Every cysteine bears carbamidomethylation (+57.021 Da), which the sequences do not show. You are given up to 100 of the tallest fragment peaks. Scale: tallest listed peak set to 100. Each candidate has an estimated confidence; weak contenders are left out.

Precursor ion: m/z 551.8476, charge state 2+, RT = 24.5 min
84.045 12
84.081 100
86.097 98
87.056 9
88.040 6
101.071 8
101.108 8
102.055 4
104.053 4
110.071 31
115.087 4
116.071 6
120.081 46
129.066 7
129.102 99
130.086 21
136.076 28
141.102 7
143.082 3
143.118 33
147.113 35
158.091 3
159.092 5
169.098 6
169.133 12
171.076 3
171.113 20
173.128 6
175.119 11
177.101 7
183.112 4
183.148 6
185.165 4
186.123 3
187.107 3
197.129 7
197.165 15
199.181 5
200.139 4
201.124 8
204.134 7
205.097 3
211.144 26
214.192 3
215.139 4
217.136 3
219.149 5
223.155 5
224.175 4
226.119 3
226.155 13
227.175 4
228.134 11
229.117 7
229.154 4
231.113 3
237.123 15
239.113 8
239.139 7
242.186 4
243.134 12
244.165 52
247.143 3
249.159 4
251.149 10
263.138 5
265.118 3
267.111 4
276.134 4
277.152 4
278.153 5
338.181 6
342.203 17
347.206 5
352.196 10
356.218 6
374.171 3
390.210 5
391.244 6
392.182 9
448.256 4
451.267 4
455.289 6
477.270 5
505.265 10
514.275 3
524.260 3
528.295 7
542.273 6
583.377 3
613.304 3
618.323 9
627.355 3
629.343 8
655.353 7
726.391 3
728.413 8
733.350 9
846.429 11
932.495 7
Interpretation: KIIEVYIPK (prob. 95%)
Modifications: none; Molecular formula: C54H91N11O13; Cleavages seen: 4 of 8; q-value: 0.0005; Measured neutral mass: 1101.681 Da
Annotated peaks:
84.045	E-18 immonium
84.081	K-17 immonium
86.097	L/I immonium
101.108	a1
102.055	E immonium
129.102	y1-18
130.086	y1-17
136.076	Y immonium
147.113	y1
214.192	a2
224.175	b2-18
226.155	y2-18
242.186	b2
244.165	y2
342.203	int IEV
356.218	int IIE
374.171	int EVY-18
392.182	int EVY
455.289	int IIEV
505.265	int IEVY
583.377	b5

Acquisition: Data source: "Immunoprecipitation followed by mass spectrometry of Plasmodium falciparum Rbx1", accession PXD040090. Species: Plasmodium falciparum 3D7. Experimental condition: genotype: episomal PfRbx1-myc expression; treatment: Myc-Trap immunoprecipitation; extract: anti-Myc immunoprecipitate eluate. Proteolytic enzyme: trypsin. Setup: Q Exactive HF, HCD.